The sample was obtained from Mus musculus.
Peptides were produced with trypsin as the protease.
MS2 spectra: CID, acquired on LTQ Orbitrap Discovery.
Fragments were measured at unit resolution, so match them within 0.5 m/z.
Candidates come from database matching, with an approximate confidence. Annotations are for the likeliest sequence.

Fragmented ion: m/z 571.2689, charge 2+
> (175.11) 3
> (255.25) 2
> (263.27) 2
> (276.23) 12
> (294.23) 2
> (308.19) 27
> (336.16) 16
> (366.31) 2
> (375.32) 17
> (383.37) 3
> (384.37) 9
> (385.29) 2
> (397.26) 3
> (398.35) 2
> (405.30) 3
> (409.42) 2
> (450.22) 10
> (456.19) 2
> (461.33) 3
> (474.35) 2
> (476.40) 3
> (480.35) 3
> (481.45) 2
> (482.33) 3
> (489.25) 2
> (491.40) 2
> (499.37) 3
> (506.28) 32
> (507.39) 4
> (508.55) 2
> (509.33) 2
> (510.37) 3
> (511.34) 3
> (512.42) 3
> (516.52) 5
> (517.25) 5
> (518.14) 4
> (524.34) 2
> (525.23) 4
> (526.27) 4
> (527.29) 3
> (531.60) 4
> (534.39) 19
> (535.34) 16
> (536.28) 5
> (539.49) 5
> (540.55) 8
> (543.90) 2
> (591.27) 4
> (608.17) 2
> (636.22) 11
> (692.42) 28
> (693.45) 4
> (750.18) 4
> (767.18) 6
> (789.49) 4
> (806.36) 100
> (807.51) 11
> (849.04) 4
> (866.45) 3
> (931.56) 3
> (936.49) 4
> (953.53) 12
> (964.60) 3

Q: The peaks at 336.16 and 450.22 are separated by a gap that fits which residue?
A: Here the gap is 114.06, a match for asparagine (N) with its residue mass of 114.04.

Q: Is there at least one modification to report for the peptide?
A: Yes, as follows: carbamidomethylation on the N-terminus.

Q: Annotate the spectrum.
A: 175.11: y1 +R | 276.23: y2 +T | 375.32: y3 +V | 506.28: y4 +M | 692.42: y5 +W | 806.36: y6 +N | 953.53: y7 +F | 336.16: b2 +[Carbamidomethyl]-MF | 450.22: b3 +N | 636.22: b4 +W | 866.45: b6 +MV | 489.25: y4-NH3 | 789.49: y6-NH3 | 936.49: y7-NH3 | 308.19: a2 | 507.39: y4 iso1 | 693.45: y5 iso1 | 807.51: y6 iso1

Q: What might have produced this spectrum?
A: [Carbamidomethyl]-MFNWMVTR
Certainty: fairly confident
Competing matches: none

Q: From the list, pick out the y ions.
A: y1, y2, y3, y4, y5, y6 and y7.

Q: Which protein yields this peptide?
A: Myosin-6 (Myh6, Q02566), residues 436 to 443 (not unique: other genes encoding it, 1).